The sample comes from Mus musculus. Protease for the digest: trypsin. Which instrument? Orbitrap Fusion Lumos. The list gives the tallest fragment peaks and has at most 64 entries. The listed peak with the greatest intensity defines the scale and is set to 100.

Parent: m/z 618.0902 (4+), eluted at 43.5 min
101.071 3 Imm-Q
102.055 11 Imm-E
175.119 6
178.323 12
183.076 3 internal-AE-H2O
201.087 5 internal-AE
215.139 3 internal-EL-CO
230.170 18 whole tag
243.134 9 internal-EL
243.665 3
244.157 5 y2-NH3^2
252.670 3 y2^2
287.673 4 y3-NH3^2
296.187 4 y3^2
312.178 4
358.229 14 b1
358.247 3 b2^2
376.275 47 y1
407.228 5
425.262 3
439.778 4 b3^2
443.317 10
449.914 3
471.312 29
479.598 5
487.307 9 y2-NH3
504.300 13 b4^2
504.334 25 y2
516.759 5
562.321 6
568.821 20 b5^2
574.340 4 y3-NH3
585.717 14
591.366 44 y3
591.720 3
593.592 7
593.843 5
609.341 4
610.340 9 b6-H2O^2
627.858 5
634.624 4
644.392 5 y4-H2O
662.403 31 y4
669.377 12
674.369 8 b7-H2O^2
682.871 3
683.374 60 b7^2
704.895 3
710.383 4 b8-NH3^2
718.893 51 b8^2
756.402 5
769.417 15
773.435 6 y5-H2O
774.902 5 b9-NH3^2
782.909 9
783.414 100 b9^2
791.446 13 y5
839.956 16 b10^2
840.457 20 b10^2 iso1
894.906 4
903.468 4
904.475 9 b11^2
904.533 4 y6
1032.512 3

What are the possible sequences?
(tmt)-QK(tmt)YEETQAELEASQK(tmt)
P(correct): 0.99

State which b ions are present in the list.
b1, b2, b3, b4, b5, b7, b8, b9, b10 and b11.

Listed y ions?
y1, y2, y3, y4, y5 and y6.

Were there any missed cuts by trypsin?
No cut occurred after K2, so the count is 1.